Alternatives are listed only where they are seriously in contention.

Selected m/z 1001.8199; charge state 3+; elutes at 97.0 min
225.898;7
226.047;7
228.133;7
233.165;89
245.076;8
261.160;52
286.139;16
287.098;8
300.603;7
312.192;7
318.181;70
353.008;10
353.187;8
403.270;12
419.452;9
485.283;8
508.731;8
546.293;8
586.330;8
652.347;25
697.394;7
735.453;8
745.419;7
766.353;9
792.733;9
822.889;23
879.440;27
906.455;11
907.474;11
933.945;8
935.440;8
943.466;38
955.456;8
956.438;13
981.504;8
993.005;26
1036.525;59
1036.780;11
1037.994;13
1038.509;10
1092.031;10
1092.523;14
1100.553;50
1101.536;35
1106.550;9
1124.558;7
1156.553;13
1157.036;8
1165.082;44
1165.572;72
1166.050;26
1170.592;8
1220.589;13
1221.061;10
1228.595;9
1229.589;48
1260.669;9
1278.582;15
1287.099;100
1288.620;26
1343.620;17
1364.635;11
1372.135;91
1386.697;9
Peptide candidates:
1. FLGLDEEQSVQLLQCYLQEDYRGTR 99%
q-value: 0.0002
Source protein: Nucleoporin NUP188 (NUP188, Q5SRE5)
Taxon: Homo sapiens
Explained peaks: 228.13 internal-VQ; 233.17 a2; 245.08 internal-DE; 261.16 b2; 286.14 internal-GLD; 318.18 b3; 546.29 b5; 652.35 y5; 766.35 y12^2+; 822.89 y13^2+; 879.44 y14^2+; 943.47 y15^2+; 993.01 y16^2+; 1036.53 y17^2+; 1092.03 y18-NH3^2+; 1092.52 y18-NH3^2+ isotope; 1100.55 y18^2+; 1156.55 y19-NH3^2+; 1165.08 y19^2+; 1220.59 y20-H2O^2+; 1221.06 y20-NH3^2+; 1228.60 b11-H2O; 1229.59 y20^2+; 1278.58 y21-NH3^2+; 1287.10 y21^2+; 1343.62 y22^2+; 1364.64 b23^2+; 1372.14 y23^2+

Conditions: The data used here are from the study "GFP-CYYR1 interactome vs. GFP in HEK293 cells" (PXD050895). The sample was sourced from Homo sapiens. Conditions of this sample: strain: HEK293; material: cell lysate; extract: GFP-Trap affinity pull-down. Enzymatic digestion was performed using trypsin. Spectra from Q Exactive HF-X, fragmentation method HCD.